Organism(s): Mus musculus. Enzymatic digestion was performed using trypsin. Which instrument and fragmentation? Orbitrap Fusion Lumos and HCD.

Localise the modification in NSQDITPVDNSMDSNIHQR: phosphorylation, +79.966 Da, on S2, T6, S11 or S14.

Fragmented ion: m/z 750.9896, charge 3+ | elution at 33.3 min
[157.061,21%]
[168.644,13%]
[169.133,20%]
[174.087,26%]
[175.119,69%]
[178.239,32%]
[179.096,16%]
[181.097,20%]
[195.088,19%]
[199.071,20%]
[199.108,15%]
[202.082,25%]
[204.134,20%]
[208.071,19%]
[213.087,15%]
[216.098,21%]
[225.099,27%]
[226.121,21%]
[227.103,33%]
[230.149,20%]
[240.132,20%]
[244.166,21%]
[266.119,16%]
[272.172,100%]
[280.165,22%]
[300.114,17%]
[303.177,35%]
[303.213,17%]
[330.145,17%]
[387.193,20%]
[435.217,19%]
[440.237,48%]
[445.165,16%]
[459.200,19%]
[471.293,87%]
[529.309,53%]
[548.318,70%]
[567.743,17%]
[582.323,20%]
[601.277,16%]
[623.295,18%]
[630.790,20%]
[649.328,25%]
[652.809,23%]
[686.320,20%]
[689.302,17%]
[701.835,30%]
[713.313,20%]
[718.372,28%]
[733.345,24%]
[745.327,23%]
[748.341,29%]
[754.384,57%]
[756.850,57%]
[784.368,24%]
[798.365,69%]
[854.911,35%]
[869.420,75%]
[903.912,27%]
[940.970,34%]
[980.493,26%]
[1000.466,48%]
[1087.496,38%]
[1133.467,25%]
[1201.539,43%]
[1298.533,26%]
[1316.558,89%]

Compatible with b2 at 202.082, b3 at 330.145 and y15 2+ at 903.912: T6. Not compatible: S2. Putting the modification on T6 matches y13 2+ at 756.850, y10 at 1201.539 and y11 at 1316.558; putting it on S11 does not. The assignment to T6 agrees with y6 at 754.384, y7 at 869.420 and y11 at 1316.558, while the assignment to S14 does not. Answer: T6 (NSQDIT(ph)PVDNSMDSNIHQR).

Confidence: confident
Explained peaks:
| m/z | ion |
|---|---|
| 1316.558 | y11 |
| 869.420 | y7 |
| 798.365 | y14-H3PO4 2+ |
| 175.119 | y1 |
| 754.384 | y6 |
| 756.850 | y13 2+ |
| 440.237 | y3 |
| 1000.466 | y8 |
| 1201.539 | y10 |
| 1087.496 | y9 |
| 303.177 | y2 |
| 854.911 | y15-H3PO4 2+ |
| 748.341 | y13-NH3 2+ |
| 903.912 | y15 2+ |
| 1298.533 | y11-H2O |
| 174.087 | a2 |
| 202.082 | b2 |
| 216.098 | SQ internal |
| 435.217 | y7 2+ |
| 330.145 | b3 |
| 601.277 | y10 2+ |
| 445.165 | b4 |